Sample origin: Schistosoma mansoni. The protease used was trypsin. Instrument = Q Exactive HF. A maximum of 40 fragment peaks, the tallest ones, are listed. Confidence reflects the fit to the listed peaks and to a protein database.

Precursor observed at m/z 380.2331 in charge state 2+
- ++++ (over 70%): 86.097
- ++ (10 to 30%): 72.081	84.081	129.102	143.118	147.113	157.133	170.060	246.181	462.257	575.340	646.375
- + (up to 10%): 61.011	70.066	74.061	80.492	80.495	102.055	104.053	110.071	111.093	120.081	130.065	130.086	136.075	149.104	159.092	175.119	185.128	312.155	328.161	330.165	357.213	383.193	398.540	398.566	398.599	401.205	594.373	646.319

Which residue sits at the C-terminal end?
Lysine (K)

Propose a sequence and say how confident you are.
* LALSEVK (98%)

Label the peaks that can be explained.
y1+ at 147.113, y2+ at 246.181, y4+ at 462.257, y5+ at 575.340, y6+ at 646.375, b2+ at 185.128, y1-H2O+ at 129.102, y1-NH3+ at 130.086, y3-H2O+ at 357.213, a2+ at 157.133, int(LSE-H2O) at 312.155, int(LSE) at 330.165, int(ALSE) at 401.205, imm(V) at 72.081, imm(K-NH3) at 84.081, imm(L/I) at 86.097, imm(E) at 102.055